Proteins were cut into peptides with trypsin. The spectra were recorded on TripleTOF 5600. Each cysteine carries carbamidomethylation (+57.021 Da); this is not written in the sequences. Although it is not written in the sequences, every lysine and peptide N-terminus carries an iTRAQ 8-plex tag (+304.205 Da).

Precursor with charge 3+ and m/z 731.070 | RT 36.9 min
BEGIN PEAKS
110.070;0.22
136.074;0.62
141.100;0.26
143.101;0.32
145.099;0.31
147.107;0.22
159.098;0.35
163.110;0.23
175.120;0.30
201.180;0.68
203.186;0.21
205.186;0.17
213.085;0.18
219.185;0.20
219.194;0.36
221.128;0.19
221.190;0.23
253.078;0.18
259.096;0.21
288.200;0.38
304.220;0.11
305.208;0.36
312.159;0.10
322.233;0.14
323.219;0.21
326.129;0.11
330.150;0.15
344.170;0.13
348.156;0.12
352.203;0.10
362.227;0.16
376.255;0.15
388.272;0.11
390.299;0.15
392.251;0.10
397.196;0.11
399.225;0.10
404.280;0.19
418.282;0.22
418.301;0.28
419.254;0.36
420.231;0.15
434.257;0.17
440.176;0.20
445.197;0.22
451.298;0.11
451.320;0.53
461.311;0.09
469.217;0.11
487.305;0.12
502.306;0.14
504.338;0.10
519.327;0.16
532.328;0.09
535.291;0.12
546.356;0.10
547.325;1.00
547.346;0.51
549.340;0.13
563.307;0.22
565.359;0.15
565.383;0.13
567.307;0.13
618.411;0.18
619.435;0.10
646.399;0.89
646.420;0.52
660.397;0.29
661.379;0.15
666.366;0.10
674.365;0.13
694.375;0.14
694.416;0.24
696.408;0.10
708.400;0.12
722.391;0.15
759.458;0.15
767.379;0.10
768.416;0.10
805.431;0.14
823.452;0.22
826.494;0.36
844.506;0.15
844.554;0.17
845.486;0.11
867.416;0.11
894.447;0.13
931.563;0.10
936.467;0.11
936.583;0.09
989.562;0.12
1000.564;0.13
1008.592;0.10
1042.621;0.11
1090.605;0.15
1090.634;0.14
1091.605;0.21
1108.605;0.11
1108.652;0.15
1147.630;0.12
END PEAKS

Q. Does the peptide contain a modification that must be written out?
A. The answer is no.

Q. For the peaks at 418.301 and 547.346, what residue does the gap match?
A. Gap 129.045: glutamate (E), residue mass 129.043.

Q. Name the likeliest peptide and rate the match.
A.
#1 LEVPTYTFLEENK	0.99

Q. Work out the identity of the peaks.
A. 136.074 (imm(Y)), 390.299 (a1), 418.301 (b1), 451.320 (y1), 547.346 (b2), 565.359 (y2), 618.411 (a3), 646.399 (b3), 674.365 (y8++), 694.416 (y3), 805.431 (y4-H2O), 823.452 (y4), 826.494 (b5-H2O), 844.506 (b5), 989.562 (b6-H2O), 1090.605 (b7-H2O), 1108.605 (b7)

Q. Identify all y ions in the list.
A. y1, y2, y3, y4 and y8.

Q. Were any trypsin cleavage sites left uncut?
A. It has none.